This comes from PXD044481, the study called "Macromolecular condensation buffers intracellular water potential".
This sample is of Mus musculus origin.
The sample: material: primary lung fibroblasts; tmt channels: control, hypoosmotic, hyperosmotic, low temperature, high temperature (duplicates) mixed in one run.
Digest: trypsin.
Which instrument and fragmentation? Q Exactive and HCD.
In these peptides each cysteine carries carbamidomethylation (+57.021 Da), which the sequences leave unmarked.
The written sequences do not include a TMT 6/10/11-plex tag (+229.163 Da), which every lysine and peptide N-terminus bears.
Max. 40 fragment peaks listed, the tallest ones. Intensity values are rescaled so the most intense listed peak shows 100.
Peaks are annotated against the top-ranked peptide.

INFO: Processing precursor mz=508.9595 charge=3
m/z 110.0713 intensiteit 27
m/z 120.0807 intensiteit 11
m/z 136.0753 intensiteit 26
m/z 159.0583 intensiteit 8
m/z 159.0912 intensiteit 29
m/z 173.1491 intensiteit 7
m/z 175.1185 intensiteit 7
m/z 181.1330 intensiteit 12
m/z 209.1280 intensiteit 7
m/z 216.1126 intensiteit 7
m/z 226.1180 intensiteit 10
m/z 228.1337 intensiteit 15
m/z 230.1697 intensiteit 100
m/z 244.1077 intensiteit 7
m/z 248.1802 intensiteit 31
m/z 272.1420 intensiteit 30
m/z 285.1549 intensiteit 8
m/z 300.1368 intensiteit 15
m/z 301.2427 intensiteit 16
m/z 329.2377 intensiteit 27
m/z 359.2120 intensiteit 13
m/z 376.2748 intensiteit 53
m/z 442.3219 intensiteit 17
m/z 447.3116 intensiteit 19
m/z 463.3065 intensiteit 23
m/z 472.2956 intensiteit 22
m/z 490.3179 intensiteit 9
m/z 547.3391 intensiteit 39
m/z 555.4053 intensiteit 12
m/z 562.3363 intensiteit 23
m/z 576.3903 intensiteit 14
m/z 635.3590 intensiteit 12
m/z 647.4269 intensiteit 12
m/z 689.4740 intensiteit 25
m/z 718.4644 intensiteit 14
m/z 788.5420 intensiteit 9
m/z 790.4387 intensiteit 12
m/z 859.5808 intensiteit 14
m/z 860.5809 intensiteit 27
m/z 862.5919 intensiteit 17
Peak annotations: 376.2748 is y1, 562.3363 is y3, 359.2120 is b1, 472.2956 is b2, 635.3590 is b3, 136.0753 is Imm-Y, 230.1697 is whole tag
Top hit: ELYSQLGEK, 0.95
Modifications: only the fixed ones
Monoisotopic mass: 1523.8601 Da
Bond coverage: 5 of 8
Neutral mass: 1523.857 Da
Order not fixed by the main ion series: S4-L6, G7-E8